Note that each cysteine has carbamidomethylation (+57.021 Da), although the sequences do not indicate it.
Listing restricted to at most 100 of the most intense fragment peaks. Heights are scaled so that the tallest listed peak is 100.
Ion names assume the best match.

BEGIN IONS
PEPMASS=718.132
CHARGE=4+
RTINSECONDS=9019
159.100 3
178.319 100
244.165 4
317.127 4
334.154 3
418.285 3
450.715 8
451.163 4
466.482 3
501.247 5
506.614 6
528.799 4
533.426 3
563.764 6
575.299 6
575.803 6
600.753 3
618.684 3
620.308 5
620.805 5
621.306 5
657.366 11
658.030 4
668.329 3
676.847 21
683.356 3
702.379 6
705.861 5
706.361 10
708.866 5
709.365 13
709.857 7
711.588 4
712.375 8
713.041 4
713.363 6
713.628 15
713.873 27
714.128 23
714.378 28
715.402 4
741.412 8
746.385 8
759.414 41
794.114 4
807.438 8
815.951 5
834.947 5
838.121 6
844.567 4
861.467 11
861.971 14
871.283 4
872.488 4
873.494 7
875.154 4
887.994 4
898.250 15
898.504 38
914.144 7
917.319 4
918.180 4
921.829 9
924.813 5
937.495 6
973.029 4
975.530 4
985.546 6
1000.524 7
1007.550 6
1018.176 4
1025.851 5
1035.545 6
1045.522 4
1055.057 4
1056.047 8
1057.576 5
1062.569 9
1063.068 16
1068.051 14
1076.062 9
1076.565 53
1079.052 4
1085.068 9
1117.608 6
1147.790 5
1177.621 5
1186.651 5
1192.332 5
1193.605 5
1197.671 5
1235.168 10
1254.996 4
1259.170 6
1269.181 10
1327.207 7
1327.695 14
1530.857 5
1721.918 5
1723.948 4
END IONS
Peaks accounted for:
506.61: y14^3+
815.95: y15^2+
985.55: y18^2+
657.37: y18^3+
714.38: y20^3+
702.38: z6
872.49: z8
1035.55: z9
575.30: z10^2+
1063.07: z20^2+
1269.18: z24^2+
317.13: b3
501.25: b5
334.15: c3
746.39: c7
1721.92: c17
1327.21: c25^2+
914.14: c26^3+
807.44: y15-NH3^2+
1062.57: y20-NH3^2+
873.49: z8+H
713.63: p-H2O^4+
713.87: p-NH3^4+
575.80: z10^2+ 13C
714.13: p-NH3^4+ 13C
Peptide matches: {"CGVAILDNGPELLPAALNYLGLPHHSK": "weak, 50%", "CGVAILDNGPEILPAALNYLGLPHHSK": "weak, 50%"}

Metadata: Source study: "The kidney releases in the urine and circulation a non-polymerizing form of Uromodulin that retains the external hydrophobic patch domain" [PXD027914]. The sample: organism: Homo sapiens; method: Orbitrap Fusion Lumos, trypsin digest, EThcD. The protease here was trypsin. Ions fragmented via EThcD.